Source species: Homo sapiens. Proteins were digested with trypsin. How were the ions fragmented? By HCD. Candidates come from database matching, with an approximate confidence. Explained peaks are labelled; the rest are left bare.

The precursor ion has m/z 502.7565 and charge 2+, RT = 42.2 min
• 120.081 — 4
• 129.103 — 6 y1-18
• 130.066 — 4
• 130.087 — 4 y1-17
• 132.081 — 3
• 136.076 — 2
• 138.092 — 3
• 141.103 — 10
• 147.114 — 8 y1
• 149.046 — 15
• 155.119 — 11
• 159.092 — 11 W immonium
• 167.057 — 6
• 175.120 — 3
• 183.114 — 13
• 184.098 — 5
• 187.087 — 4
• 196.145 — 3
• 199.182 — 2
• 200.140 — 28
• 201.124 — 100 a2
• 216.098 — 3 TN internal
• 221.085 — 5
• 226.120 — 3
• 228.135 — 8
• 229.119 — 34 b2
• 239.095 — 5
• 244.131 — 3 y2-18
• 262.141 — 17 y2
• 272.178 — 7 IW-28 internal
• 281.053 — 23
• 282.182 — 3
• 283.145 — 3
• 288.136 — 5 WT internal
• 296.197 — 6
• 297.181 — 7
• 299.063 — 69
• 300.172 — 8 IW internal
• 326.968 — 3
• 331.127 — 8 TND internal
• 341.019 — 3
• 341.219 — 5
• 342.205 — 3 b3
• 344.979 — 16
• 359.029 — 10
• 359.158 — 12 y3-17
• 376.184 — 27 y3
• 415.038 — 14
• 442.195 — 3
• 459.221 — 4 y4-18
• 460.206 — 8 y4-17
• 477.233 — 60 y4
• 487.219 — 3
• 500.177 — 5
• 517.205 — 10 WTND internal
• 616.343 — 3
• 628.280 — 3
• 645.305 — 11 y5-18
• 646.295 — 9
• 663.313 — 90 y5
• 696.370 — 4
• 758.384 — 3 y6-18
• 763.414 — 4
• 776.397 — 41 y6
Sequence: N[Deamidated]LIWTNDK (confidence 99%)
Formula: C45H69N11O15 | Calculated mass: 1003.4975 Da | Explained intensity: 59% | Cleavages seen: 6 of 7 | Species: Homo sapiens | Observed mass: 1003.498 Da